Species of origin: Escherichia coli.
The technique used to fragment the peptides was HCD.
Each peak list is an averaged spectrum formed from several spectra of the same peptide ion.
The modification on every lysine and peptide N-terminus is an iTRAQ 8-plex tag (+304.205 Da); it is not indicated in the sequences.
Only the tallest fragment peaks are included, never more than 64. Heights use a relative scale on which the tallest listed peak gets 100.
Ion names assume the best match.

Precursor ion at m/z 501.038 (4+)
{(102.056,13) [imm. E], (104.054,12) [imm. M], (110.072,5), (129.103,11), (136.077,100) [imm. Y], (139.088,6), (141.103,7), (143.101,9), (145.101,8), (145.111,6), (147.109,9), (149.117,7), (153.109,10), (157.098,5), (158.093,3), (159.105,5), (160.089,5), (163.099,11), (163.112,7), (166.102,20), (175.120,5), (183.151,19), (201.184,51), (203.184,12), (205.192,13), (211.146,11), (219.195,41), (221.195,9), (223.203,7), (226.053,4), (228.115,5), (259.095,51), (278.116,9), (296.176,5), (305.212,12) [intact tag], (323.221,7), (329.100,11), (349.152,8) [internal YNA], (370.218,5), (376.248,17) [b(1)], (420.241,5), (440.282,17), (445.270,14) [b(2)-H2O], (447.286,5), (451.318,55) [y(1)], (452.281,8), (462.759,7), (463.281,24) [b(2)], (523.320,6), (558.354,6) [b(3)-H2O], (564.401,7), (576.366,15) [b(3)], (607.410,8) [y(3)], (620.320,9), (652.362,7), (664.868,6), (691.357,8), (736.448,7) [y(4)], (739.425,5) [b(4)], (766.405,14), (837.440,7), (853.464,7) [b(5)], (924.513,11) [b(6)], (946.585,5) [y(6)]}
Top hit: ASIYNAMPLEGVK
Assignment confidence: firm
Runners-up: n/a
Molecular formula: C76[13C]14H149N21[15N]2O25S | Monoisotopic mass: 2000.1226 Da | Intensity explained: 39% | Protein: Phosphoserine aminotransferase (serC, P23721)